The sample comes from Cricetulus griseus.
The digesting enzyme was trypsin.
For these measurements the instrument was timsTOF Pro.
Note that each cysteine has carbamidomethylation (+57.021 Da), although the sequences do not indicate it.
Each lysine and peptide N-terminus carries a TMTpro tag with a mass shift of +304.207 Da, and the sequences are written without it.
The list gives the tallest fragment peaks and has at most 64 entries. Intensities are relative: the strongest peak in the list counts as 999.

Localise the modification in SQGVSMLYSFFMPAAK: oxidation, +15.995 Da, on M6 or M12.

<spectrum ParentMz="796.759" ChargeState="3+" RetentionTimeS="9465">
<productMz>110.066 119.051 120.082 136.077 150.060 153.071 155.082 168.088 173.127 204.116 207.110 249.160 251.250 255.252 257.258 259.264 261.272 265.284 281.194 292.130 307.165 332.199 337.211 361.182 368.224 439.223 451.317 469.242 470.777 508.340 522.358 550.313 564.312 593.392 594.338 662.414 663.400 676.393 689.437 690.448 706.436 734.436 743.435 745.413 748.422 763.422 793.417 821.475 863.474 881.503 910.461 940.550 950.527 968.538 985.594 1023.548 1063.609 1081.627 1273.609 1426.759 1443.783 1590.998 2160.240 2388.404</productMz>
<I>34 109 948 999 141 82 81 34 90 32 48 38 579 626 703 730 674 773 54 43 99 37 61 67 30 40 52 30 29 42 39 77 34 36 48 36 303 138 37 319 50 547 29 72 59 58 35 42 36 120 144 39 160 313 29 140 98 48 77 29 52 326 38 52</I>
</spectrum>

Answer: M6 (SQGVSM(ox)LYSFFMPAAK). Putting the modification on M6 matches b6 at 910.461, y6 at 968.538 and b7 at 1023.548; putting it on M12 does not.

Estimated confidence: confident, 99%
Fragment assignments: y1 (451.317) | y2 (522.358) | y3 (593.392) | y4 (690.448) | y5 (821.475) | y6 (968.538) | b4 (676.393) | b5 (763.422) | b6 (910.461) | b7 (1023.548) | y4-NH3 2+ (337.211) | b5-H2O (745.413) | imm(F) (120.082) | imm(Y) (136.077)